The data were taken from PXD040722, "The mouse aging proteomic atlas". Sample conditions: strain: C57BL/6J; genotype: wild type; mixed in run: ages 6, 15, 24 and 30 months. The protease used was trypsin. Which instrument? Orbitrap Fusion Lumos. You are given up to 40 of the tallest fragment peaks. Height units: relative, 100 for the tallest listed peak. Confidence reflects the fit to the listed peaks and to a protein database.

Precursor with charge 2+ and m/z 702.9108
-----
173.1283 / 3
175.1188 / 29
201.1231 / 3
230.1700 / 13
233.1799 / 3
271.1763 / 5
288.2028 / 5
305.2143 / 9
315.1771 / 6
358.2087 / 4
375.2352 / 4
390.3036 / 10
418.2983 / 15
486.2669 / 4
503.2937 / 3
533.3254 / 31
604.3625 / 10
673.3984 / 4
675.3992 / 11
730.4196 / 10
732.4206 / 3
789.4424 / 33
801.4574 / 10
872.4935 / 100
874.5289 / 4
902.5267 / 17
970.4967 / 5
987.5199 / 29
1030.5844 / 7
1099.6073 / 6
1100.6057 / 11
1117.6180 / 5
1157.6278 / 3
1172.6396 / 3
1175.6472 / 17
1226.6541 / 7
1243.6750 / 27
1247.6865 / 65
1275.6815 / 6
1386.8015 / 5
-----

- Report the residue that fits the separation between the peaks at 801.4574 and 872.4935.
  With a residue mass of 71.0371, alanine (A) matches the gap of 71.0361.

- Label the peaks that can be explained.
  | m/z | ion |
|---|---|
| 173.13 | internal-SL-CO |
| 175.12 | y1 |
| 201.12 | internal-SL |
| 271.18 | y2-NH3 |
| 288.20 | y2 |
| 305.21 | tag ion |
| 358.21 | y3-NH3 |
| 375.24 | y3 |
| 390.30 | a1 |
| 418.30 | b1 |
| 486.27 | y4-NH3 |
| 503.29 | y4 |
| 533.33 | b2 |
| 604.36 | b3 |
| 673.40 | y6 |
| 675.40 | b4 |
| 730.42 | y7 |
| 732.42 | b5 |
| 789.44 | b6 |
| 801.46 | y8 |
| 872.49 | y9 |
| 874.53 | a7 |
| 902.53 | b7 |
| 970.50 | y10-NH3 |
| 987.52 | y10 |
| 1030.58 | b8 |
| 1099.61 | b9-H2O |
| 1117.62 | b9 |

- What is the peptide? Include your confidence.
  {"(tmtpro)-LDAAGGLQSLR": 0.99}

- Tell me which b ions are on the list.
  b1, b2, b3, b4, b5, b6, b7, b8 and b9.

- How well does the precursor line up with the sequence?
  With a calculated m/z of 702.9101, the error comes to +0.9 ppm.